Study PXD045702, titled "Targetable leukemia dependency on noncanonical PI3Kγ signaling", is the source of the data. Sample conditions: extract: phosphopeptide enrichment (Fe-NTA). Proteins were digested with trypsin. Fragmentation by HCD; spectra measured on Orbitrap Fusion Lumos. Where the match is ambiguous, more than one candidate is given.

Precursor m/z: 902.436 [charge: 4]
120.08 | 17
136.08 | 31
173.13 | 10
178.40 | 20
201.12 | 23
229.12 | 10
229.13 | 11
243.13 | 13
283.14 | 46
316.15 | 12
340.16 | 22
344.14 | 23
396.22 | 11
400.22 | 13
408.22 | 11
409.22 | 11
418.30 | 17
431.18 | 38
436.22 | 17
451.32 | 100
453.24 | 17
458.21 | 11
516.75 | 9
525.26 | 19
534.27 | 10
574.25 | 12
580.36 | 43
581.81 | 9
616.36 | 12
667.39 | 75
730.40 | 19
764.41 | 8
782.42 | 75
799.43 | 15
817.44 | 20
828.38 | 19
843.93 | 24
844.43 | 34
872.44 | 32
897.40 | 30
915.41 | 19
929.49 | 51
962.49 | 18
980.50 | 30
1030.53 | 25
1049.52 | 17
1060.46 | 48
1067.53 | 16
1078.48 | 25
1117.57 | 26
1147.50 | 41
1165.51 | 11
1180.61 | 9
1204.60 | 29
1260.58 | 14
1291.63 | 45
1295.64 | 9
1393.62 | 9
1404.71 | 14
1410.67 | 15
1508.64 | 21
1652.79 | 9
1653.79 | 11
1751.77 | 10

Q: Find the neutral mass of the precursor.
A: 3605.715 Da, calculated as (m/z − 1.00728) × 4.

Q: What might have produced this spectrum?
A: [TMTpro]-IS[Phospho]ENSYSLDDLEIGPGQLSSSTFDSEK[TMTpro]
Estimated probability: 99%

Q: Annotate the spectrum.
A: 451.32 = y1, 580.36 = y2, 667.39 = y3, 782.42 = y4, 929.49 = y5, 1030.53 = y6, 1117.57 = y7, 1204.60 = y8, 1291.63 = y9, 1404.71 = y10, 843.93 = y13²⁺, 872.44 = y14²⁺, 418.30 = b1, 828.38 = b4, 915.41 = b5, 1078.48 = b6, 1165.51 = b7, 1393.62 = b9, 1508.64 = b10, 764.41 = y4-H2O, 616.36 = b3-H3PO4, 730.40 = b4-H3PO4, 817.44 = b5-H3PO4, 897.40 = b5-H2O, 980.50 = b6-H3PO4, 1060.46 = b6-H2O, 1067.53 = b7-H3PO4, 1147.50 = b7-H2O, 1180.61 = b8-H3PO4, 1260.58 = b8-H2O, 1295.64 = b9-H3PO4, 1410.67 = b10-H3PO4, 1652.79 = b12-H3PO4, 173.13 = int SL-CO, 201.12 = int SL, 229.12 = int LD, 243.13 = int LE, 283.14 = int PGQ, 316.15 = int SLD, 340.16 = int GPGQ, 344.14 = int LDD, 396.22 = int PGQL, 431.18 = int SLDD, 120.08 = F immonium, 136.08 = Y immonium, 844.43 = y13²⁺ isotope, 1653.79 = b12-H3PO4 isotope

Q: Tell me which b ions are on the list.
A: b1, b4, b5, b6, b7, b9 and b10.